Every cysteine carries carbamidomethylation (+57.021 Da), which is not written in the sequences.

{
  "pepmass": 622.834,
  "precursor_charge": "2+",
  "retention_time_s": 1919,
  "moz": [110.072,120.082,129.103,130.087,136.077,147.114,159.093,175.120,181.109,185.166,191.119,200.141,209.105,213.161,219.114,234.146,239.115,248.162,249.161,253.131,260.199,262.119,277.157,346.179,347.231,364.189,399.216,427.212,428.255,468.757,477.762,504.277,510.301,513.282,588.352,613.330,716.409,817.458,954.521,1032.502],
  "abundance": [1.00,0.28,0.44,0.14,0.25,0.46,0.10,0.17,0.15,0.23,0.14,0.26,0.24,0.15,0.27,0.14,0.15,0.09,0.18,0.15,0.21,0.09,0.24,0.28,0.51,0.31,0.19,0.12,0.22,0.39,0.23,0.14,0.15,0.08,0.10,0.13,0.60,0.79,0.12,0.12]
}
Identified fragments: imm(H) 110.072 | imm(F) 120.082 | y1 175.120 | internal AH-CO 181.109 | a2 191.119 | internal AH 209.105 | b2 219.114 | internal HT 239.115 | a4 399.216 | b4 427.212 | y10-H2O++ 468.757 | y10++ 477.762 | y11-H2O++ 504.277 | y11++ 513.282 | y6 588.352 | p-H2O++ 613.330 | y8 716.409 | y9 817.458 | y10 954.521
Candidates, best first:
  FAAHTGATAIAGR with an M+1 precursor [90%]
Modified residues: none
Formula: C54H86N18O16
Calculated mass: 1242.6469 Da
Neutral mass: 1243.653 Da (M+1 peak)

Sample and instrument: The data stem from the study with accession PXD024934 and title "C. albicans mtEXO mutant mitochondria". Sample from Candida albicans. Recorded for this sample: material: isolated mitochondria; extract: FASP trypsin digest. The peptides result from digestion with trypsin. Mass spectrometer: LTQ Orbitrap Elite. Fragmentation method: HCD.